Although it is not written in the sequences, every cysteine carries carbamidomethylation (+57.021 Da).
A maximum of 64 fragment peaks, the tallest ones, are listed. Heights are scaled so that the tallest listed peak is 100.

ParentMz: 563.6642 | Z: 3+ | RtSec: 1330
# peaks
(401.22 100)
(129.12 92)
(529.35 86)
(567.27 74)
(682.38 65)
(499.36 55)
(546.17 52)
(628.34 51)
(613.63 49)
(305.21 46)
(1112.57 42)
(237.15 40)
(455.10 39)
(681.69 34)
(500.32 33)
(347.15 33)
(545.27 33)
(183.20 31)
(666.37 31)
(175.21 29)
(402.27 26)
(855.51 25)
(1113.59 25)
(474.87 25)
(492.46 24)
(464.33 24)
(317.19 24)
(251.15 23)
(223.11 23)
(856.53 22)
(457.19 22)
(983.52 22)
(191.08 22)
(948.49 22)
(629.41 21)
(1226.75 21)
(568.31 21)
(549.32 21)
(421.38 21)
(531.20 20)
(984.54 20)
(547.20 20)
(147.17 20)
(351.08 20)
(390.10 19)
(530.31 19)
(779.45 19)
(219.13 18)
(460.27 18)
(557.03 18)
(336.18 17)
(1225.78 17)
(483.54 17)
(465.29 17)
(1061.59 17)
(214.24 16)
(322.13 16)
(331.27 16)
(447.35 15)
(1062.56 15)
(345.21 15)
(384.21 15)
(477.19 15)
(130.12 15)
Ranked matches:
1. KVVHIEQGGLVKPER (confidence 99%)
Precursor mass error: -1.5 ppm
Share of listed intensity explained: 42%
Cleavages seen: 10 of 14
Taxon: Homo sapiens
Precursor neutral mass: 1687.971 Da
Order not shown by the fragments: K1-V3, P13-E14
Annotated peaks: y1 = 175.21, b9^3 = 317.19, y3-NH3 = 384.21, y3 = 401.22, y3 M+1 = 402.27, b4-NH3 = 447.35, y12^3 = 455.10, b4 = 464.33, b9^2 = 474.87, y9^2 = 492.46, y4 = 529.35, y4 M+1 = 530.31, b10^2 = 531.20, y10^2 = 557.03, y11^2 = 613.63, y5 = 628.34, y5 M+1 = 629.41, y12^2 = 681.69, y8 = 855.51, b9 = 948.49, y9 = 983.52, b10 = 1061.59, y10 = 1112.57, y10 M+1 = 1113.59, y11 = 1225.78

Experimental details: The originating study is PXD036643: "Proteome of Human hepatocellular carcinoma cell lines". The specimen is from Homo sapiens. Cells lysed in T-PER with sonication, FASP trypsin digestion, high-pH reversed-phase tip fractionation into six fractions; nanoLC C18 80-min gradient on Orbitrap Fusion Lumos, DDA with HCD and ion-trap MS2. Recorded for this sample: run type: fraction series; strain: HCCLM3; material: cultured cells; health: hepatocellular carcinoma; medium: DMEM with 10% fetal bovine serum; extract: whole-cell lysate tryptic peptides, high-pH reversed-phase fractionated; fraction: 4. Protease for the digest: trypsin. Dissociation method: HCD. Fragments were measured at unit resolution, so match them within 0.5 m/z.